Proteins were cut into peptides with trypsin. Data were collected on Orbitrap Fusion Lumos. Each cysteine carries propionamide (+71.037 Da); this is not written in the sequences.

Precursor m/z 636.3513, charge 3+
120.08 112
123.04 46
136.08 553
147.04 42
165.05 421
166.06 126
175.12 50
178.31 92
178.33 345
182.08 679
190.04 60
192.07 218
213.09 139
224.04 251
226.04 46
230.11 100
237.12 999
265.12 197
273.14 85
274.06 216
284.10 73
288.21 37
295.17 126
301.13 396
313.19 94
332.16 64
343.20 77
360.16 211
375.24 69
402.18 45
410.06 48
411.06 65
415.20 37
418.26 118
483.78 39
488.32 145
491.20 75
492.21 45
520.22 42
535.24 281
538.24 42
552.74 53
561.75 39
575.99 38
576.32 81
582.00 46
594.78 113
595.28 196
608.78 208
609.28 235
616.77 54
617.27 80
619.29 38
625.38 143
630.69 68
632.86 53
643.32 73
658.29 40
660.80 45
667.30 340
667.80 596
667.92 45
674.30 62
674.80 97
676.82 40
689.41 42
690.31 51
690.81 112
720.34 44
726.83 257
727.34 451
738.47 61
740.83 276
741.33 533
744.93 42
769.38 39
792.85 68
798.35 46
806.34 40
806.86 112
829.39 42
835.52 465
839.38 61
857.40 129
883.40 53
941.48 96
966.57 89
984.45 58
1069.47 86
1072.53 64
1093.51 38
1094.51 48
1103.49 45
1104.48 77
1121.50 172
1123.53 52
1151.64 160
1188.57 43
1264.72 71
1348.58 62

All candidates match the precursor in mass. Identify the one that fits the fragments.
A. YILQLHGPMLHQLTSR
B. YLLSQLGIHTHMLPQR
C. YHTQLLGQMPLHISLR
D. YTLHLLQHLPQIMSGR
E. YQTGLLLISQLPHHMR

C, that is, YHTQLLGQMPLHISLR.

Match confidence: 0.99
Ion assignments: 136.08: immonium Y, 175.12: y1, 273.14: a2, 288.21: y2, 301.13: b2, 313.19: y5^2+, 343.20: int TQL, 375.24: y3, 402.18: b3, 418.26: y7^2+, 483.78: y8^2+, 488.32: y4, 576.32: y10^2+, 582.00: y15^3+, 625.38: y5, 632.86: y11^2+, 643.32: b5, 689.41: y12^2+, 738.47: y6, 744.93: y13-NH3^2+, 835.52: y7, 941.48: b8, 966.57: y8, 1072.53: b9, 1151.64: y10, 1264.72: y11